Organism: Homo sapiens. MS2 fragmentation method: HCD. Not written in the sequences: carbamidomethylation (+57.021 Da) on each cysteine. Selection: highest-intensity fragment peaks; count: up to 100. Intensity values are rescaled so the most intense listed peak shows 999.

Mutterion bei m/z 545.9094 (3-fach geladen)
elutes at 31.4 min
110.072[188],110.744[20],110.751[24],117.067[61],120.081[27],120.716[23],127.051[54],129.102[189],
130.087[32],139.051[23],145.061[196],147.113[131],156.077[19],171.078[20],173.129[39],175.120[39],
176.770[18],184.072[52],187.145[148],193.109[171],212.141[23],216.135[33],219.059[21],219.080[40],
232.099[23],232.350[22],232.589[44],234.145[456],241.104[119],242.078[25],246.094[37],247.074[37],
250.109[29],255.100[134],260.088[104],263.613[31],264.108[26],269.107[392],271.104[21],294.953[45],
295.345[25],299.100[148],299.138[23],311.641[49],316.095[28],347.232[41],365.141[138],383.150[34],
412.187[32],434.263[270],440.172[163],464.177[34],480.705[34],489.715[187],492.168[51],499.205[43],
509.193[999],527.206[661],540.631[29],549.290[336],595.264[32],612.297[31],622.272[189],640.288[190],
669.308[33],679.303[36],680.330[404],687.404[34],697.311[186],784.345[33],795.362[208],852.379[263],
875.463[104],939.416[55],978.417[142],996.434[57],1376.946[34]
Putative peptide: HMNGSLGSGDMDSISK (prob. 99%)
Modifications: none
Chemical formula: C64H106N20O26S2
Monoisotopic mass: 1634.7029 Da
Error: +2.1 ppm
Protein match: Single-stranded DNA-binding protein 2 (SSBP2, P81877)
Position in protein: 304-319
Ions assigned:
509.193,b5-H2O
527.206,b5
234.145,y2
680.330,y6
269.107,b2
549.290,y5
434.263,y4
852.379,y8
795.362,y7
145.061,internal GS
640.288,b6
129.102,y1-H2O
110.072,H immonium
489.715,y10-H2O++
697.311,b7
440.172,b4
978.417,y10-H2O
365.141,b3-H2O
255.100,b5-H2O++
147.113,y1
260.088,internal SGD
117.067,internal GS-CO
996.434,y10
939.416,y9
127.051,internal GS-H2O
311.641,b6-H2O++
347.232,y3
219.080,internal DM-CO
247.074,internal DM
246.094,internal MN
679.303,b7-H2O
383.150,b3
784.345,b8
216.135,y2-H2O
130.087,y1-NH3
612.297,a6
264.108,b5++
242.078,internal SGD-H2O